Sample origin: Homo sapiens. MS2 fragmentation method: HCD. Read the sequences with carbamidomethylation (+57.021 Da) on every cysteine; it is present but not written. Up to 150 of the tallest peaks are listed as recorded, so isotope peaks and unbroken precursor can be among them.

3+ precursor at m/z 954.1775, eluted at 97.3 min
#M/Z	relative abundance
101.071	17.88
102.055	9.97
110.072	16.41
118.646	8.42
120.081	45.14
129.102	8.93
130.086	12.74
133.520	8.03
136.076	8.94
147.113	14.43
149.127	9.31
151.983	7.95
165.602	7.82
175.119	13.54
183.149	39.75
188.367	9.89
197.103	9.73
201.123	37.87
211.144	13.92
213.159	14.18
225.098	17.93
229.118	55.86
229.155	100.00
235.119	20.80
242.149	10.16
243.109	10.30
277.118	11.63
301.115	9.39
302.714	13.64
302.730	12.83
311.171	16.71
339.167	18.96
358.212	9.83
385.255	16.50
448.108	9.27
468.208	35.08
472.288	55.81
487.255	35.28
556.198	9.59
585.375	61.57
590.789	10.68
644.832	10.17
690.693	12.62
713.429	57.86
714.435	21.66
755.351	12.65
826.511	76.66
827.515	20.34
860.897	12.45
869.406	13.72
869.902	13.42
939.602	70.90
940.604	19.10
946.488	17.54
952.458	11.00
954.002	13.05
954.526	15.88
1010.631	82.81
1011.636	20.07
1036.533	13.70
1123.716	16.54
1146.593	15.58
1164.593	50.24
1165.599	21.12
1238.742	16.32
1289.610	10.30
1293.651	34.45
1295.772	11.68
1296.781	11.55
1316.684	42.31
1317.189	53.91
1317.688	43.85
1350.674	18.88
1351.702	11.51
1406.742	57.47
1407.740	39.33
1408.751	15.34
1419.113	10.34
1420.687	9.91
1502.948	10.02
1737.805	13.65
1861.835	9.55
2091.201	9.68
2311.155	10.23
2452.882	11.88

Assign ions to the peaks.
101.071 -> imm. Q | 102.055 -> imm. E | 110.072 -> imm. H | 136.076 -> imm. Y | 201.123 -> a2 | 211.144 -> y2-H2O | 229.118 -> b2 | 229.155 -> y2 | 235.119 -> PH internal | 242.149 -> LQ internal | 301.115 -> QGD internal | 385.255 -> y3 | 472.288 -> y4 | 585.375 -> y5 | 713.429 -> y6 | 714.435 -> y6 isotope | 826.511 -> y7 | 827.515 -> y7 isotope | 860.897 -> b16-NH3++ | 869.406 -> b16++ | 869.902 -> b16++ isotope | 939.602 -> y8 | 940.604 -> y8 isotope | 952.458 -> b18-H2O++ | 1010.631 -> y9 | 1011.636 -> y9 isotope | 1036.533 -> b9 | 1123.716 -> y10 | 1146.593 -> b10-H2O | 1164.593 -> b10 | 1165.599 -> b10 isotope | 1238.742 -> y11 | 1293.651 -> b11 | 1295.772 -> y12 | 1296.781 -> y12 isotope | 1316.684 -> b24++ | 1317.189 -> b24++ isotope | 1317.688 -> b24++ 2nd isotope | 1350.674 -> b12 | 1420.687 -> b13-NH3 | 1737.805 -> b16

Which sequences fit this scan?
DIIPHPSYLQEGSQGDIALLQLSRPI - 0.99